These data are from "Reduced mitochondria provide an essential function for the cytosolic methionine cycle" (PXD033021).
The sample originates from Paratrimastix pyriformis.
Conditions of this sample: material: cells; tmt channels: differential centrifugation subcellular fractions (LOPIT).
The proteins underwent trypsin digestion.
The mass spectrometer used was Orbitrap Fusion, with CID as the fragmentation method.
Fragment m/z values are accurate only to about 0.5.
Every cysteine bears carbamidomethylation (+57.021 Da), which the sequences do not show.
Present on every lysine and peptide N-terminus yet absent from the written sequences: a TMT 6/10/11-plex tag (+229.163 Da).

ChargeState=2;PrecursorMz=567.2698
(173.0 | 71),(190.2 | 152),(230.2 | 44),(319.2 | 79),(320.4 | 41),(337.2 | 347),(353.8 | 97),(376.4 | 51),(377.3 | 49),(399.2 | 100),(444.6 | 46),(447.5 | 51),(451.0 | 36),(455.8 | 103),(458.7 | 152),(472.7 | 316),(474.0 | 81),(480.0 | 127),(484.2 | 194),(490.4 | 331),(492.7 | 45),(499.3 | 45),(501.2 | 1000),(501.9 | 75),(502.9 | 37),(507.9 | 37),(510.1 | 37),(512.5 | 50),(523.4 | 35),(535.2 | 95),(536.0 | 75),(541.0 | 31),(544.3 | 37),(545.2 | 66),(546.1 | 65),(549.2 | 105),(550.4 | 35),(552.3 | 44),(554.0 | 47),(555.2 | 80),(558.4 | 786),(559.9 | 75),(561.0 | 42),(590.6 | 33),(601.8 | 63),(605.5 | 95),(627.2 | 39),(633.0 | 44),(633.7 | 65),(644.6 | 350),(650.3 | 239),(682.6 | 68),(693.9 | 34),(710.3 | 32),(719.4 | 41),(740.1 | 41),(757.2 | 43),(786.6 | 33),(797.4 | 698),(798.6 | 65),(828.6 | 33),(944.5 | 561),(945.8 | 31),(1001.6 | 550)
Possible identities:
1. FLCM(+15.99)FGN: 50%
2. FICM(+15.99)FGN: 50%
I/L variants: identical fragment masses.
Explained peaks for the first candidate:
(173.0 | 71) n/a,(190.2 | 152) y2,(230.2 | 44) n/a,(319.2 | 79) y3-H2O,(320.4 | 41) n/a,(337.2 | 347) y3,(353.8 | 97) n/a,(376.4 | 51) n/a,(377.3 | 49) b1,(399.2 | 100) n/a,(444.6 | 46) n/a,(447.5 | 51) n/a,(451.0 | 36) n/a,(455.8 | 103) n/a,(458.7 | 152) n/a,(472.7 | 316) n/a,(474.0 | 81) n/a,(480.0 | 127) n/a,(484.2 | 194) y4,(490.4 | 331) b2,(492.7 | 45) n/a,(499.3 | 45) n/a,(501.2 | 1000) n/a,(501.9 | 75) n/a,(502.9 | 37) n/a,(507.9 | 37) n/a,(510.1 | 37) n/a,(512.5 | 50) n/a,(523.4 | 35) n/a,(535.2 | 95) n/a,(536.0 | 75) n/a,(541.0 | 31) n/a,(544.3 | 37) n/a,(545.2 | 66) n/a,(546.1 | 65) n/a,(549.2 | 105) n/a,(550.4 | 35) n/a,(552.3 | 44) n/a,(554.0 | 47) n/a,(555.2 | 80) n/a,(558.4 | 786) parent-H2O++,(559.9 | 75) n/a,(561.0 | 42) n/a,(590.6 | 33) n/a,(601.8 | 63) n/a,(605.5 | 95) n/a,(627.2 | 39) y5-NH3,(633.0 | 44) n/a,(633.7 | 65) n/a,(644.6 | 350) n/a,(650.3 | 239) b3,(682.6 | 68) n/a,(693.9 | 34) n/a,(710.3 | 32) n/a,(719.4 | 41) n/a,(740.1 | 41) n/a,(757.2 | 43) n/a,(786.6 | 33) n/a,(797.4 | 698) b4,(798.6 | 65) b4 M+1,(828.6 | 33) n/a,(944.5 | 561) b5,(945.8 | 31) n/a,(1001.6 | 550) b6